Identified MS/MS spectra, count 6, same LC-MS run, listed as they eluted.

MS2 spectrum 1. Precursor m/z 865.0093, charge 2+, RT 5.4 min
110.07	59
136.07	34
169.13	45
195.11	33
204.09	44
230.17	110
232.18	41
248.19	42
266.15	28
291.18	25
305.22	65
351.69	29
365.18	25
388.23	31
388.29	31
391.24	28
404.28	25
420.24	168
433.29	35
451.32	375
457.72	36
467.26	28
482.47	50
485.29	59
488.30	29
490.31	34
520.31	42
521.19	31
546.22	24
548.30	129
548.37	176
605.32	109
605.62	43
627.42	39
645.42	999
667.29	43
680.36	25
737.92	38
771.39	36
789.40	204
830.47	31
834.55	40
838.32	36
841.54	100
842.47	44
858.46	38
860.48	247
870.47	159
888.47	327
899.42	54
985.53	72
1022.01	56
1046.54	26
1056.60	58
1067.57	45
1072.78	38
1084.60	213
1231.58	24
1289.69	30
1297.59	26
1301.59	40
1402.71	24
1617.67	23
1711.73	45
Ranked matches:
1) [TMTpro]-DQGPSVPVPPK[TMTpro]	99%
Monoisotopic mass: 1728.0067 Da; Precursor mass error: -1.5 ppm; Source protein: Microtubule-associated protein 6 (MAP6, Q96JE9); Observed mass: 1728.004 Da; Residues whose order the peaks leave open: P4-S5
Annotation: 195.11: internal PP, 305.22: whole tag, 420.24: b1, 451.32: y1, 548.30: b2, 548.37: y2, 605.32: b3, 627.42: y3-H2O, 645.42: y3, 771.39: b5-H2O, 789.40: b5, 841.54: y5, 860.48: a6, 870.47: b6-H2O, 888.47: b6, 985.53: b7, 1056.60: a8, 1067.57: b8-NH3, 1084.60: b8

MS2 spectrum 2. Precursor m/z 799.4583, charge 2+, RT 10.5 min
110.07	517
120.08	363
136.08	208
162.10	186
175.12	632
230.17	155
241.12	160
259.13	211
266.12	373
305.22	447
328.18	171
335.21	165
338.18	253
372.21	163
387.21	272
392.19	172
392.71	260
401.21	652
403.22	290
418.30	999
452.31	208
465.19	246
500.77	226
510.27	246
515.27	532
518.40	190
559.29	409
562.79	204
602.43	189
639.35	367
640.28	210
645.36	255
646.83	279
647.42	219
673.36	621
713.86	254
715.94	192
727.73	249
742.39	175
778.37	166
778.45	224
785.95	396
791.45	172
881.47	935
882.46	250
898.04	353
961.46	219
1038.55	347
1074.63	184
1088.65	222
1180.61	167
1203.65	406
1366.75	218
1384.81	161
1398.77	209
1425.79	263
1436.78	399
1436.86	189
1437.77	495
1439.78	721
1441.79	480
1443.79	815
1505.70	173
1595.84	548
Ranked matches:
1) [TMTpro]-LSLDIEIATYR	90%
Monoisotopic mass: 1596.9048 Da; Precursor mass error: -1.7 ppm; Source protein: Keratin, type II cytoskeletal 73 (KRT73, Q86Y46); Observed mass: 1596.902 Da; Residues whose order the peaks leave open: S2-I7, A8-T9
Annotation: 136.08: Imm-Y, 175.12: y1, 305.22: whole tag, 338.18: y2, 418.30: b1, 510.27: y4, 1088.65: b7, 1180.61: y10

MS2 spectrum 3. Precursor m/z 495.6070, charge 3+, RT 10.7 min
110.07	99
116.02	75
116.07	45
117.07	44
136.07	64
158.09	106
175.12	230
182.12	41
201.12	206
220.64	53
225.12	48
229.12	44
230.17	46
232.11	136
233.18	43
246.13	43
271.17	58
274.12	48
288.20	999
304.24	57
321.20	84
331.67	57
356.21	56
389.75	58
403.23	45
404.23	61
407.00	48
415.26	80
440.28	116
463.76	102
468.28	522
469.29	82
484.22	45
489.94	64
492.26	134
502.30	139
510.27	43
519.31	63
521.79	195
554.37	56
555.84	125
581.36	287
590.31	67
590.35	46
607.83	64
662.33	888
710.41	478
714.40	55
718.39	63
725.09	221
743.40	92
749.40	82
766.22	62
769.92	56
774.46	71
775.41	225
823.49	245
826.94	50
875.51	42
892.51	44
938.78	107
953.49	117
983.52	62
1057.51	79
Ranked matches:
1) [TMTpro]-YLELC[Carbamidomethyl]VDLR	99%
Monoisotopic mass: 1483.8029 Da; Precursor mass error: -2.5 ppm; Source protein: Eukaryotic translation initiation factor 3 subunit A (EIF3A, Q14152); Observed mass: 1483.799 Da; Residues whose order the peaks leave open: none
Annotation: 136.07: Imm-Y, 158.09: y1-NH3, 175.12: y1, 201.12: internal DL-CO, 229.12: internal DL, 246.13: internal LC[Carbamidomethyl]-CO, 271.17: y2-NH3, 274.12: internal LC[Carbamidomethyl], 288.20: y2, 331.67: y5++, 403.23: y3, 440.28: a1, 468.28: b1, 502.30: y4, 581.36: b2, 662.33: y5, 710.41: b3, 775.41: y6, 823.49: b4, 983.52: b5

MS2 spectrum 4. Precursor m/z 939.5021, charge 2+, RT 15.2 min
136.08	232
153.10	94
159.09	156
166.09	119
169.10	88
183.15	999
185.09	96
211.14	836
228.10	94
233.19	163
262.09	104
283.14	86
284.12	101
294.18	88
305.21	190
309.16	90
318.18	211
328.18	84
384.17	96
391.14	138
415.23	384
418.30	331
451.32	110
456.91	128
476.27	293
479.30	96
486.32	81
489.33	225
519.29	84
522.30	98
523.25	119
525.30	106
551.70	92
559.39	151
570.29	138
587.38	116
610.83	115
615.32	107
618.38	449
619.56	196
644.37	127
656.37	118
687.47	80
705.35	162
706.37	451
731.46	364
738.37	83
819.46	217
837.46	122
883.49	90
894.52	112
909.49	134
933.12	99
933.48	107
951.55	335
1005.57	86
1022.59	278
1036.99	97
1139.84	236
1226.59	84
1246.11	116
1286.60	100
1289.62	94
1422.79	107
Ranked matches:
1) [TMTpro]-LAELYGASEGPAPLW	99%
Monoisotopic mass: 1876.9896 Da; Precursor mass error: +0.0 ppm; Source protein: Cadherin-20 (CDH20, Q9HBT6); Observed mass: 1876.990 Da; Residues whose order the peaks leave open: S8-A12, L14-W15
Annotation: 136.08: Imm-Y, 159.09: Imm-W, 284.12: internal EGP, 305.21: whole tag, 318.18: y2, 415.23: y3, 418.30: b1, 489.33: b2, 618.38: b3, 731.46: b4, 894.52: b5, 951.55: b6, 1022.59: b7

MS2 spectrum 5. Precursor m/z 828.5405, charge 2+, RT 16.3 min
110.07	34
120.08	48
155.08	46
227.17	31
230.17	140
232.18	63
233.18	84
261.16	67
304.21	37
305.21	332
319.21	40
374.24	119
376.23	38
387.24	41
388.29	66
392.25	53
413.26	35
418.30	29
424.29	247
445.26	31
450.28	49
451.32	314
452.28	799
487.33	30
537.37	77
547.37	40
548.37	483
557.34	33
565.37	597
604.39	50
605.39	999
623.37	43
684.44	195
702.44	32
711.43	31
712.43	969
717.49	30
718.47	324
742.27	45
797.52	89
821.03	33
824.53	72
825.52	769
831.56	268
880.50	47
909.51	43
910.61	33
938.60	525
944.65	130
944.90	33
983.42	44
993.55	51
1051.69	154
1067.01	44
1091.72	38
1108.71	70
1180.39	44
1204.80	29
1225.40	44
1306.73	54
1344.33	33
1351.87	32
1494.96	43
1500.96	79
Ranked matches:
1) [TMTpro]-FLFILLGPK[TMTpro]	99%
Monoisotopic mass: 1655.0671 Da; Precursor mass error: -0.4 ppm; Source protein: Electrogenic sodium bicarbonate cotransporter 1 (SLC4A4, Q9Y6R1); Observed mass: 1655.066 Da; Residues whose order the peaks leave open: none
Annotation: 120.08: Imm-F, 155.08: internal GP, 227.17: internal IL, 261.16: internal LF, 305.21: whole tag, 374.24: internal LFI, 424.29: a1, 451.32: y1, 452.28: b1, 487.33: internal LFIL, 537.37: a2, 548.37: y2, 565.37: b2, 605.39: y3, 684.44: a3, 712.43: b3, 718.47: y4, 797.52: a4, 825.52: b4, 831.56: y5, 910.61: a5, 938.60: b5, 944.65: y6, 1051.69: b6, 1091.72: y7, 1108.71: b7, 1204.80: y8

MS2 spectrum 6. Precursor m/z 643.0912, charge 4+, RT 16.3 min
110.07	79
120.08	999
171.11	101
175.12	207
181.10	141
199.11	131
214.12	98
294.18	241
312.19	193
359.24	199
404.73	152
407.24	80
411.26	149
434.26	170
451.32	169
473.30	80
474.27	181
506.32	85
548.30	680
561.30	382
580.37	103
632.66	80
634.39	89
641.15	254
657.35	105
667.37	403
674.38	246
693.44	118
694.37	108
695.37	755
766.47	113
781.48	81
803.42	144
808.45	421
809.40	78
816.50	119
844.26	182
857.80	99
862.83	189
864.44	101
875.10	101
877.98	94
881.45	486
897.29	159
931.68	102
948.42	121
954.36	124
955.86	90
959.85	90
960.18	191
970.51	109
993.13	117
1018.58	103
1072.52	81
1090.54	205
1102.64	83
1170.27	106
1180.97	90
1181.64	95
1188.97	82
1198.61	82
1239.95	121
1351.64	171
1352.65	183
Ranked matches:
1) [TMTpro]-ENFIPTIVNFSAEEISDAIR	99%
Monoisotopic mass: 2568.3396 Da; Precursor mass error: -1.5 ppm; Source protein: Cytoplasmic dynein 1 heavy chain 1 (DYNC1H1, Q14204); Observed mass: 2568.336 Da; Residues whose order the peaks leave open: P5-V8, N9-F10, S11-E13, A18-I19
Annotation: 120.08: Imm-F, 171.11: internal PT-CO, 175.12: y1, 181.10: internal PT-H2O, 199.11: internal PT, 214.12: internal VN, 294.18: internal IPT-H2O, 312.19: internal IPT, 359.24: y3, 411.26: internal PTIV, 434.26: b1, 474.27: y4, 548.30: b2, 561.30: y5, 657.35: y6-NH3, 667.37: a3, 674.38: y6, 695.37: b3, 803.42: y7, 808.45: b4, 881.45: y16++, 1072.52: y10-H2O, 1090.54: y10, 1351.64: y12, 1352.65: y12 13C

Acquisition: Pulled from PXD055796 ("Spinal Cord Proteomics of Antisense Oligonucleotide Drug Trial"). The sample was obtained from Homo sapiens. Sample conditions: run type: fraction series; material: spinal cord tissue; extract: high-pH reversed-phase peptide fraction; fraction: 86. Digested with trypsin. Spectra from Orbitrap Astral, fragmentation method HCD.